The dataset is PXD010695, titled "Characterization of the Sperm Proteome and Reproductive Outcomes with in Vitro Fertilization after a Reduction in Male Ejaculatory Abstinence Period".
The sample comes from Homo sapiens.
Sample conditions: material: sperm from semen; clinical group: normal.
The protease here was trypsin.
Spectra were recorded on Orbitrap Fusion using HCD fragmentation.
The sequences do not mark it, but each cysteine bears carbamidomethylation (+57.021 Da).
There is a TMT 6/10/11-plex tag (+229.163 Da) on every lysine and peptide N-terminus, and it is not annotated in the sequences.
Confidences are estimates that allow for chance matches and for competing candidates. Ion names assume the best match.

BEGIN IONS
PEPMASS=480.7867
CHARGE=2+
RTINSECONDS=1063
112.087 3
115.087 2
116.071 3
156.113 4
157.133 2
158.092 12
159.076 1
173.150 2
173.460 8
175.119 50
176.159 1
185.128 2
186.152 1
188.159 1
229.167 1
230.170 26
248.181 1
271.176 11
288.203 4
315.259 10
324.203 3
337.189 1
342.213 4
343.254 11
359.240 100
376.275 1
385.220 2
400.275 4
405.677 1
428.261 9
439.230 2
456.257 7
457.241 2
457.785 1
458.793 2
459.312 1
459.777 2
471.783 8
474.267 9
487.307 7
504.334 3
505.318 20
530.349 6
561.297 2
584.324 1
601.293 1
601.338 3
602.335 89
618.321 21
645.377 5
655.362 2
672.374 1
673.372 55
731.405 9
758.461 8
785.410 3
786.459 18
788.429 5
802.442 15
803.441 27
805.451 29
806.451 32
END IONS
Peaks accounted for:
- 175.12: y1 +R
- 288.20: y2 +L
- 359.24: y3 +A
- 474.27: y4 +N(+0.98)
- 561.30: y5 +S
- 618.32: y6 +G
- 343.25: b1 +I
- 400.28: b2 +G
- 487.31: b3 +S
- 602.34: b4 +N(+0.98)
- 673.37: b5 +A
- 786.46: b6 +L
- 158.09: y1-NH3
- 271.18: y2-NH3
- 342.21: y3-NH3
- 456.26: y4-H2O
- 457.24: y4-NH3
- 601.29: y6-NH3
- 584.32: b4-H2O
- 655.36: b5-H2O
- 315.26: a1
- 459.31: a3
- 645.38: a5
- 758.46: a6
- 471.78: prec-H2O 2+
- 157.13: internal AL-CO
- 185.13: internal AL
- 112.09: imm R-NH3
- 230.17: tag ion
Peptide: IGSN(+0.98)ALR
Probability correct: 0.99
Precursor error: -1.5 ppm
Bond coverage: 6 of 6
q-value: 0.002
Protein's organism: Homo sapiens
Order taken from the database: none